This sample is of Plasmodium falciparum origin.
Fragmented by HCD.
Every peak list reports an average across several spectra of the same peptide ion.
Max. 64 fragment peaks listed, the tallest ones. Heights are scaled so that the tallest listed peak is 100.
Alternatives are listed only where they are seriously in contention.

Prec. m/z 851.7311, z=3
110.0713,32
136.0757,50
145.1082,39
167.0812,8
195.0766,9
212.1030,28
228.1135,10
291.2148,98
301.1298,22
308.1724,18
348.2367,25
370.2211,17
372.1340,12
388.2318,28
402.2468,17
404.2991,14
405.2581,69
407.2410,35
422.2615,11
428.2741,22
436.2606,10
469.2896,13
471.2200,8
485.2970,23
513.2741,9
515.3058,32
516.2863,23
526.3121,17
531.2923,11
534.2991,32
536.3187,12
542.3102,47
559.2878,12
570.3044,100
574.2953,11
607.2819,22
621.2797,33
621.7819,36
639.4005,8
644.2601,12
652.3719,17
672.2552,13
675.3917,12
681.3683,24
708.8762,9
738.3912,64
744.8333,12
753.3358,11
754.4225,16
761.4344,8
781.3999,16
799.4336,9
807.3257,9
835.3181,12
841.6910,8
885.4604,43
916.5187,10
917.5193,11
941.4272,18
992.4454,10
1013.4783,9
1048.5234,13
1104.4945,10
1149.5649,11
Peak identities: {"291.2148": "y1", "405.2581": "y2", "534.2991": "y3", "681.3683": "y4", "738.3912": "y5", "885.4604": "y6", "1048.5234": "y7", "1149.5649": "y8", "992.4454": "y14^2", "308.1724": "b1", "407.2410": "b2", "570.3044": "b3", "781.3999": "b5", "941.4272": "b6", "1104.4945": "b7", "621.2797": "b8^2", "753.3358": "b10^2", "388.2318": "y2-NH3", "516.2863": "y3-H2O", "542.3102": "a3", "212.1030": "int(PN)", "301.1298": "int(YH)", "372.1340": "int(PNC(+57.02))", "672.2552": "int(PNC(+57.02)YH)", "835.3181": "int(PNC(+57.02)YHY)", "110.0713": "immonium H", "136.0757": "immonium Y", "145.1082": "cleaved tag", "621.7819": "b8^2 13C"}
Best candidate: (+144.10)-YVYPNC(+57.02)YHYTYFGFENK(+144.10)
Reliability: firm, 99%
Other candidates: none
Chemical formula: C117[13C]6H161N25[15N]2O31S | Calculated monoisotopic mass: 2552.1715 Da | Backbone bonds with an ion: 15 of 16 | Order not shown by the fragments: P4-N5